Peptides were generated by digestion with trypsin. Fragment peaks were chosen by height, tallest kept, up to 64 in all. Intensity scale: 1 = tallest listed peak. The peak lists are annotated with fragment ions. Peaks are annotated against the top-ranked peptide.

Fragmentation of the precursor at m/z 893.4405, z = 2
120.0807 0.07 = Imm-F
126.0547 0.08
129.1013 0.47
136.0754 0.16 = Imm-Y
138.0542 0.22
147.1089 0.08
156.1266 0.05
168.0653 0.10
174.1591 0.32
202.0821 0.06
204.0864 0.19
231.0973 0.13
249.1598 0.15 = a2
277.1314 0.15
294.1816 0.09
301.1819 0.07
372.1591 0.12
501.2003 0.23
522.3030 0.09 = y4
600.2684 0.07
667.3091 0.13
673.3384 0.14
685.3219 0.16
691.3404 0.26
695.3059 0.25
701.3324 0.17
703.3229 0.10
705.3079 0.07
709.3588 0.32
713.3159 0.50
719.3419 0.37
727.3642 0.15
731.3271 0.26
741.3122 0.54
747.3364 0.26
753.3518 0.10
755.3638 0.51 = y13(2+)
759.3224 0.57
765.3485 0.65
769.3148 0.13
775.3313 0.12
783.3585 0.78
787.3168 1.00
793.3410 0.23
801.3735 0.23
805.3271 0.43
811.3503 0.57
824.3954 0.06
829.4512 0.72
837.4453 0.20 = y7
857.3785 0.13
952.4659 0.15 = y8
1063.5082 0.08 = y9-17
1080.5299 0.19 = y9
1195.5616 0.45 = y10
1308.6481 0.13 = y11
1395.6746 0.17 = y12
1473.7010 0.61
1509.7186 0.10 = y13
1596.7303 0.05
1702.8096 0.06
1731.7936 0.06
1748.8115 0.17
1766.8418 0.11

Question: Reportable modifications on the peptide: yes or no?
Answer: Modifications to report: none.

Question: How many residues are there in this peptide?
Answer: It has 15 residues.

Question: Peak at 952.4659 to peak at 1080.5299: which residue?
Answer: Gap 128.0640: glutamine (Q), residue mass 128.0586.

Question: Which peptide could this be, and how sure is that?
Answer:
  IYNSLDQDSEVSLFR (0.99)

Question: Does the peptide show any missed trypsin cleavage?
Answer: None present.